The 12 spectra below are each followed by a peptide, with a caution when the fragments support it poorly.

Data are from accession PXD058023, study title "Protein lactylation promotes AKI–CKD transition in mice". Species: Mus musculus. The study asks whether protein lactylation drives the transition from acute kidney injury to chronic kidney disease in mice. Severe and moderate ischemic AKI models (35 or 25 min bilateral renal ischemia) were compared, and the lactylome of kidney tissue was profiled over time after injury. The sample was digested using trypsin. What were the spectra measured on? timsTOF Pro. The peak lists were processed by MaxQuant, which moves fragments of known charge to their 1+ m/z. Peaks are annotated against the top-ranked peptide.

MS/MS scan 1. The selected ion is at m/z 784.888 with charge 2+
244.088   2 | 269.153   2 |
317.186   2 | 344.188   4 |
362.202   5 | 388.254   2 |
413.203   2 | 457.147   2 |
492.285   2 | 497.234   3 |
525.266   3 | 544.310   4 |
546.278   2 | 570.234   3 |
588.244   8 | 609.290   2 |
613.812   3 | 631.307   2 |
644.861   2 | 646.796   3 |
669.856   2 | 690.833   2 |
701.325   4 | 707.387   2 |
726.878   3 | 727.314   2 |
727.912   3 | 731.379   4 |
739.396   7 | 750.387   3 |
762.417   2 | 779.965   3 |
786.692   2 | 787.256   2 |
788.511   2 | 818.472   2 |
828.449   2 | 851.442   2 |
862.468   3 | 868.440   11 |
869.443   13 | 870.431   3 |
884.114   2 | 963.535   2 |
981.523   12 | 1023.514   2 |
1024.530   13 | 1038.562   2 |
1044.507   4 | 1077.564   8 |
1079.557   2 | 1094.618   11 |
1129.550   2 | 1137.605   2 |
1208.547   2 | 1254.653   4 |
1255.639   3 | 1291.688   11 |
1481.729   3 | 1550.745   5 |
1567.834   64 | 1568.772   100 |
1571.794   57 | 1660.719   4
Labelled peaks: y3 362.202, y4 525.266, y5 739.396, y6 868.440, y7 981.523, b6 588.244, b7 701.325, b9 1044.507, b5-H2O 457.147, b6-H2O 570.234
Best match: ADGAC(+57.02)LLEK(+86.04)YSQK
Reliability: fairly confident
Competing matches: -
Elemental formula: C67H109N17O24S

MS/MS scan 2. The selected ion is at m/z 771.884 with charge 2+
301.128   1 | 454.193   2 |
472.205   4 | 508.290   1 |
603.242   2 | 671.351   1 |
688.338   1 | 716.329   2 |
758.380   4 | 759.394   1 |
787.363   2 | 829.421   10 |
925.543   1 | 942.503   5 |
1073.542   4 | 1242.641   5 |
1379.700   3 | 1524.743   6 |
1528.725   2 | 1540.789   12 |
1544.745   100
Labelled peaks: y6 925.543, y9 1242.641, y10 1379.700, b2 301.128
Best match: YHSDDYIK(+86.04)FLR
Reliability: tentative
Competing matches: -

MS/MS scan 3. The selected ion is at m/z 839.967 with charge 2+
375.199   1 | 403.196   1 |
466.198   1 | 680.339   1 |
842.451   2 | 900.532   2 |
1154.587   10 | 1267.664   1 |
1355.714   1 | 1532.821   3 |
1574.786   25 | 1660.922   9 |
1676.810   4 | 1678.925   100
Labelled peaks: y7 900.532, b4 466.198, b5 680.339, b12 1532.821, parent 1678.925
Best match: EQAHK(+86.04)VYVQHLLK
Reliability: tentative
Competing matches: -

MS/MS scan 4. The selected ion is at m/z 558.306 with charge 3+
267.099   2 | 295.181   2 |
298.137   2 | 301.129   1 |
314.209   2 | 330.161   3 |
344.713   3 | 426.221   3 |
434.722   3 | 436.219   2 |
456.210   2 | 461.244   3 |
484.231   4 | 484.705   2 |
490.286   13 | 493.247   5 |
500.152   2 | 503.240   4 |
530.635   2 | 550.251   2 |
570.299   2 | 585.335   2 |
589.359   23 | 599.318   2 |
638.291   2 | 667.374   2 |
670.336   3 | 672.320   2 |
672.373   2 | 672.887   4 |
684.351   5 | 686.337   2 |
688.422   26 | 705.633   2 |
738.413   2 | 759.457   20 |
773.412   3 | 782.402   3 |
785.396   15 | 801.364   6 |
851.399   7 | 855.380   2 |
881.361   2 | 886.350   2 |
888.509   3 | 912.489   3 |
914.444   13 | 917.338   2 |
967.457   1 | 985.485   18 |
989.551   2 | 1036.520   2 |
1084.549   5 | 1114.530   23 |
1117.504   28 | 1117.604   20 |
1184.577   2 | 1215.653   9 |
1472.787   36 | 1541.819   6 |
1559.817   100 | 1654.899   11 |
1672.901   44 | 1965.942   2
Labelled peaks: y3 490.286, y4 589.359, y4²⁺ 295.181, y5 688.422, y5²⁺ 344.713, y6 759.457, y7 888.509, y8 989.551, y10 1215.653, y11²⁺ 672.373, y12 1472.787, y13 1559.817, b3 330.161, b6 684.351, b7 785.396, b8 914.444, b9 985.485, b9²⁺ 493.247, b10 1084.549, y10-H2O²⁺ 599.318, y13-H2O 1541.819, b9-H2O 967.457, b9-H2O²⁺ 484.231, parent 1672.901, int. VK(+86.04) 314.209
Best match: ISEKPETEAVVK(+86.04)EK
Reliability: fairly confident
Competing matches: -
Elemental formula: C73H125N17O27
Organism: Mus musculus

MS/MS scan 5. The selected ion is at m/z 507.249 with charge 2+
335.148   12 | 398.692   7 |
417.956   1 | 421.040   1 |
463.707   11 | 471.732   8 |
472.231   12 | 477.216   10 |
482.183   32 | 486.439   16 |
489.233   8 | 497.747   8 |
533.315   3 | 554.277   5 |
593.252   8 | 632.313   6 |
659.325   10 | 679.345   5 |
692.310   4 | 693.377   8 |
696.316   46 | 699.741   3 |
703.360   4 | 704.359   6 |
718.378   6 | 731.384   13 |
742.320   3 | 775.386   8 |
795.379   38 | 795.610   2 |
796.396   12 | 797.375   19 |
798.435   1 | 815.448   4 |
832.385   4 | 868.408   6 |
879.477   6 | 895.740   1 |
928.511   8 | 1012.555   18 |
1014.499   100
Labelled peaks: y2 335.148, y3 482.183, y4 696.316, y5 795.379, y6²⁺ 471.732, b5 679.345, y4-CH4SO 632.313, y5-CH4SO 731.384
Best match: AFVK(+86.04)M(+15.99)C(+57.02)R
Reliability: fairly confident
Competing matches: -
Elemental formula: C43H72N12O12S2
Organism: Mus musculus

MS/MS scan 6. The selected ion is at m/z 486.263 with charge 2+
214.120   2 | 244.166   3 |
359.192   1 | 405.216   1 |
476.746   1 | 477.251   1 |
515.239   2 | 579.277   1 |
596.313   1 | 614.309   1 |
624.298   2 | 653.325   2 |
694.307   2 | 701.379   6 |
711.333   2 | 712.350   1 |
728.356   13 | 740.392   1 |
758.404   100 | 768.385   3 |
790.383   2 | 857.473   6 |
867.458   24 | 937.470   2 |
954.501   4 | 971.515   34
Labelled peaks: y2 244.166, y3 359.192, y5 701.379, y6 758.404, y7 857.473, b2 214.120, b6 728.356, y6-H2O 740.392, b6-NH3 711.333, parent-H2O²⁺ 477.251, parent 971.515
Best match: NVGK(+86.04)QDPK
Reliability: fairly confident
Competing matches: -
Elemental formula: C41H70N12O15
Organism: Mus musculus

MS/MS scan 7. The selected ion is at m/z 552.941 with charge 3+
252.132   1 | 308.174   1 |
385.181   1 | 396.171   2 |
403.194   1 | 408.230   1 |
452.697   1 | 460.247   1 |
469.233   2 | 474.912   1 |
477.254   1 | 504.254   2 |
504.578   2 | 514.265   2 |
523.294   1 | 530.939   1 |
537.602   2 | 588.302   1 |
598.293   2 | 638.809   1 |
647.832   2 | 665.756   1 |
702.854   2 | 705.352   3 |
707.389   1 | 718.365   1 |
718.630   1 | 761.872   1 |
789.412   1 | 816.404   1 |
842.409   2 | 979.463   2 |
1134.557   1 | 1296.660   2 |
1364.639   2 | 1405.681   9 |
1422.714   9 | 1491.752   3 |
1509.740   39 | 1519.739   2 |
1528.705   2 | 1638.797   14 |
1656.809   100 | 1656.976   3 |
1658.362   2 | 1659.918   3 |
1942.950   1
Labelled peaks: y4 705.352, y5 842.409, y6 979.463, y8²⁺ 647.832, y9 1422.714, y10 1509.740, y9-NH3 1405.681, y9-H2O²⁺ 702.854, y10-H2O 1491.752, parent 1656.809
Best match: FSQTK(+86.04)HHWWWK
Reliability: fairly confident
Competing matches: -
Elemental formula: C82H105N21O17
Organism: Mus musculus

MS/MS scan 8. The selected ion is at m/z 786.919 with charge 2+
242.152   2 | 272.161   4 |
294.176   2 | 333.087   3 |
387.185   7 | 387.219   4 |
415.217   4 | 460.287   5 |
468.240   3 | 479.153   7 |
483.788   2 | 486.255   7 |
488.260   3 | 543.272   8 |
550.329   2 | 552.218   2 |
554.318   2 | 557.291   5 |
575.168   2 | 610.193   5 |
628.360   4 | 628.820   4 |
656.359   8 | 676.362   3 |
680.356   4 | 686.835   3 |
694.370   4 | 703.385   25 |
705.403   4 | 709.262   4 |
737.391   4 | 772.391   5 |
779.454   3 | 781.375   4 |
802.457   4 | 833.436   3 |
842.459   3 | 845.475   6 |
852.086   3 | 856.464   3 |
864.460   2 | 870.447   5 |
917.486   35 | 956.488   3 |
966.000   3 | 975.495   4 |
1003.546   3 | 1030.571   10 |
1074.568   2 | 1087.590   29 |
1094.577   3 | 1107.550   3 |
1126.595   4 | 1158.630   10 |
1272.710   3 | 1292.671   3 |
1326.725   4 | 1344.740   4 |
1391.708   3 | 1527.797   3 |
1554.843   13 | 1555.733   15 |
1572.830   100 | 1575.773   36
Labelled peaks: y3 460.287, y5 703.385, y6 802.457, y7 917.486, y8 1030.571, y9 1087.590, y10 1158.630, y13²⁺ 737.391, b4 415.217, b5 486.255, b6 543.272, b7 656.359, b9 870.447, b5-H2O 468.240, a7 628.360, a9 842.459, parent 1572.830, int. SDLA 387.185
Best match: VSDLAGLDVGWK(+58.01)VR
Reliability: leaning
Competing matches: -

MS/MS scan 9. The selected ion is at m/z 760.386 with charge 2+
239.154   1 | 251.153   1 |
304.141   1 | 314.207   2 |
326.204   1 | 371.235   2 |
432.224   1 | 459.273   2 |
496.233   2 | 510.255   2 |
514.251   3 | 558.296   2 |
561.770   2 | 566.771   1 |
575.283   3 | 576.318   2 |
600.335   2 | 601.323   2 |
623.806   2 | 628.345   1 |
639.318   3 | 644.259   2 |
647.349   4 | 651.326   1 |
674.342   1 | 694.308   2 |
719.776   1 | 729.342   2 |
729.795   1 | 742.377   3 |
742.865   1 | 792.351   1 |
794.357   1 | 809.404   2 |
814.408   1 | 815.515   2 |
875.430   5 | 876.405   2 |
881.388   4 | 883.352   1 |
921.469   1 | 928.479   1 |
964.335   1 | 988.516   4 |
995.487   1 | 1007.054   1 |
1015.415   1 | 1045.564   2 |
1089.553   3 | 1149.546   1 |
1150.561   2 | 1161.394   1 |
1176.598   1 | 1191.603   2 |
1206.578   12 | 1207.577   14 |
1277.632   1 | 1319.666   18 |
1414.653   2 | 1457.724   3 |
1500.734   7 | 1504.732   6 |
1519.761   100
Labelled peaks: y5 809.404, y8 1149.546, y8²⁺ 575.283, y9 1206.578, y10 1319.666, b3 314.207, b4 371.235, y8-NH3²⁺ 566.771, y10-H2O²⁺ 651.326, y9 isotope 1207.577
Best match: SLIGPDQK(+86.04)EYQR
Reliability: doubtful
Competing matches: -

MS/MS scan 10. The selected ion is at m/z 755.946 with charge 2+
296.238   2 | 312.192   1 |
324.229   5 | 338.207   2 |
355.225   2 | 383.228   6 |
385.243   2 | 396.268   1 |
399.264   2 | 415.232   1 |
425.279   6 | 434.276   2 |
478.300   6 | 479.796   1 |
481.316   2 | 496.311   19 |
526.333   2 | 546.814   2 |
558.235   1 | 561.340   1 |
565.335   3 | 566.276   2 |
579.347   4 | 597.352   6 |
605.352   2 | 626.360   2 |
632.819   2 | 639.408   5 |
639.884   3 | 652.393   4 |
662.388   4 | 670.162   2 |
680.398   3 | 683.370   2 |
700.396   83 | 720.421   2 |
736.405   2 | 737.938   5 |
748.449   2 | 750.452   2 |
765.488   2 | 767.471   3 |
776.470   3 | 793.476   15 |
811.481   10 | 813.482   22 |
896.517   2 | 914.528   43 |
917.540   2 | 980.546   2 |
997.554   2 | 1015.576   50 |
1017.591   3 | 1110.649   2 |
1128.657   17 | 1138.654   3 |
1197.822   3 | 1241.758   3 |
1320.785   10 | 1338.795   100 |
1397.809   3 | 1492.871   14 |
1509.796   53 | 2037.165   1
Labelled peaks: y5 700.396, y6 813.482, y7 914.528, y8 1015.576, y9 1128.657, y11 1338.795, y12²⁺ 720.421, b4 383.228, b5 496.311, y5-NH3 683.370, y7-H2O 896.517, y9-H2O 1110.649, y11-H2O 1320.785, b5-H2O 478.300, b6-H2O 579.347, b7-H2O 680.398, b8-H2O 793.476, int. TPL 312.192, int. PLL 324.229, int. PLLTTL 639.408
Best match: ATPLLTTLPEK(+72.02)VR
Reliability: fairly confident
Competing matches: -
Elemental formula: C68H119N17O21
Organism: Mus musculus

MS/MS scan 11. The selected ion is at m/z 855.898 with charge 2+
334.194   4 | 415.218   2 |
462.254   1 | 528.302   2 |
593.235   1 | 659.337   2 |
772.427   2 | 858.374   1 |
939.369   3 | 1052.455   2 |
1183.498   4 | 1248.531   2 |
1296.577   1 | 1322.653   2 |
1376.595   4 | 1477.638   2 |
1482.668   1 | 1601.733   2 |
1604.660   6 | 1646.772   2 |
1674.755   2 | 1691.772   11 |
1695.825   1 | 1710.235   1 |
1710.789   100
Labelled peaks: y8 939.369, y9 1052.455, y10 1183.498, y11 1296.577, y12 1482.668, b3 415.218, b4 528.302, b5 659.337, b6 772.427, parent 1710.789
Best match: IDK(+58.01)LMIEM(+15.99)DGTENK
Reliability: tentative
Competing matches: -

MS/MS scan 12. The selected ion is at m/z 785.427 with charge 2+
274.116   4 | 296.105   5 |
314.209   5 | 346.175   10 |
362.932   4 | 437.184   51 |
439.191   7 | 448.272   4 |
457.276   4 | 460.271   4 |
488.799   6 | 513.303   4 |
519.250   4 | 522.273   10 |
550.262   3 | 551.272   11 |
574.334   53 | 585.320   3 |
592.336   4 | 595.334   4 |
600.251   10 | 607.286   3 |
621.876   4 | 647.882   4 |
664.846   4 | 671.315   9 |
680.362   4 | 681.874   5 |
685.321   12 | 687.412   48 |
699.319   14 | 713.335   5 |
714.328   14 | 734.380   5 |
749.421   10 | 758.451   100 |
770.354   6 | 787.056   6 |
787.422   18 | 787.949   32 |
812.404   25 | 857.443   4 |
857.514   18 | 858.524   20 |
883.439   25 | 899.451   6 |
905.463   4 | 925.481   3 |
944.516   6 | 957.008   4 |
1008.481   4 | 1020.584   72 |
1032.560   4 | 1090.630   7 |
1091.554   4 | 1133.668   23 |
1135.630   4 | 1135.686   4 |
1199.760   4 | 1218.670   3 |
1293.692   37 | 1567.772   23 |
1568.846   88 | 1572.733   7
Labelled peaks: y4 574.334, y5 687.412, y6 758.451, y7 857.514, y8 1020.584, y9 1133.668, y10 1293.692, b3 437.184, b4 550.262, b5 713.335, b6 812.404, b7 883.439, a4 522.273, int. IGQK(+86.04) 513.303, int. YC(+57.02)IY 600.251
Best match: LYC(+57.02)IYVAIGQK(+86.04)R
Reliability: fairly confident
Competing matches: -
Elemental formula: C72H116N18O19S
Organism: Mus musculus